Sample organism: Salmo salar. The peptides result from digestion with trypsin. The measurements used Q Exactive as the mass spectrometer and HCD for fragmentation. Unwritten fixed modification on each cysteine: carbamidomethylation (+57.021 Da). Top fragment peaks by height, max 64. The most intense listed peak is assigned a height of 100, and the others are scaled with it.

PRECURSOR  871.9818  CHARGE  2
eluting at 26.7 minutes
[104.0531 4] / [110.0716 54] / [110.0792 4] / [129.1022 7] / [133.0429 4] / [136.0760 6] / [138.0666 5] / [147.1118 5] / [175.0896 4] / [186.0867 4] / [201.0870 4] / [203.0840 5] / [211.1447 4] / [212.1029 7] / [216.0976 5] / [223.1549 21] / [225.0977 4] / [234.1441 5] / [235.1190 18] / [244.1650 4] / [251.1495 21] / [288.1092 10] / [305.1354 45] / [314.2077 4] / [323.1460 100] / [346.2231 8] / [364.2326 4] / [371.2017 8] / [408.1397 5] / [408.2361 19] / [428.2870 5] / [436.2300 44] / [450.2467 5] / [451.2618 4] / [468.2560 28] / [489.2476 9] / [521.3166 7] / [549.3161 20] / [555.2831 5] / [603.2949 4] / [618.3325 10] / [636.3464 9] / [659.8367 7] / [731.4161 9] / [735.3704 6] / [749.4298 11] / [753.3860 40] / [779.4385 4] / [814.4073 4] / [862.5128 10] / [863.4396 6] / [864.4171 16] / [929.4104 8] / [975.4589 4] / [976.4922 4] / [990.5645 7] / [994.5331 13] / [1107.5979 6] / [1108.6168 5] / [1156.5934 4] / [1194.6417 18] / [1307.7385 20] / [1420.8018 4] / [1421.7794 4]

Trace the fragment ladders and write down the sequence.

Taking the precursor at m/z 871.9818 with its charge of 2+, we get a neutral mass of 1741.949 Da.

y series, read from the C-terminus, beginning at water plus a proton (19.018):
y1 147.1118: +128.0940 = K
y2 234.1441: +87.0323 = S
y3 371.2017: +137.0576 = H
y4 468.2560: +97.0543 = P
y5 555.2831: +87.0271 = S
y7 753.3860: +198.1029 = a gap, perhaps P + T
y9 994.5331: +241.1471 = a gap, perhaps L/I + Q
y10 1107.5979: +113.0648 = L/I
y11 1194.6417: +87.0438 = S
y12 1307.7385: +113.0968 = L/I
Step from the last y ion to MH+: 435.22 = a gap (residues unknown)

The b series is read from the N-terminus and starts from a proton (1.007):
b2 186.0867: +185.0794 = a gap, perhaps A + N, or G + Q
b3 323.1460: +137.0593 = H
b4 436.2300: +113.0840 = L/I
b5 549.3161: +113.0861 = L/I
b6 636.3464: +87.0303 = S
b7 749.4298: +113.0834 = L/I
b8 862.5128: +113.0830 = L/I
b9 990.5645: +128.0517 = Q

Partial sequence: [185.0794 Da]HLLSLLQ[198.1029 Da]SPHSK. L stands for leucine or isoleucine, which have the same mass.

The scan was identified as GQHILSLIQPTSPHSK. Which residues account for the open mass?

- GQ: calculated 185.080, observed 185.0794
- PT: calculated 198.100, observed 198.1029
The peptide's calculated mass is 1741.948 Da.

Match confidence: 99%
Annotated peaks: imm H (110.0716), y1-H2O (129.1022), y1 (147.1118), b2 (186.0867), int HI-CO (223.1549), int HS (225.0977), y2 (234.1441), int PH (235.1190), int HI (251.1495), b3-H2O (305.1354), int ILS (314.2077), b3 (323.1460), int HIL (364.2326), y3 (371.2017), a4 (408.2361), b4 (436.2300), y4-H2O (450.2467), int HILS (451.2618), y4 (468.2560), y9-NH3 2+ (489.2476), a5 (521.3166), b5 (549.3161), y5 (555.2831), b6-H2O (618.3325), b6 (636.3464), b7-H2O (731.4161), y7-H2O (735.3704), b7 (749.4298), y7 (753.3860), y14 2+ (779.4385), b8 (862.5128), y8-H2O (863.4396), y8-NH3 (864.4171), b9 (990.5645), y9 (994.5331), y10 (1107.5979), y11 (1194.6417), y12 (1307.7385), y13 (1420.8018)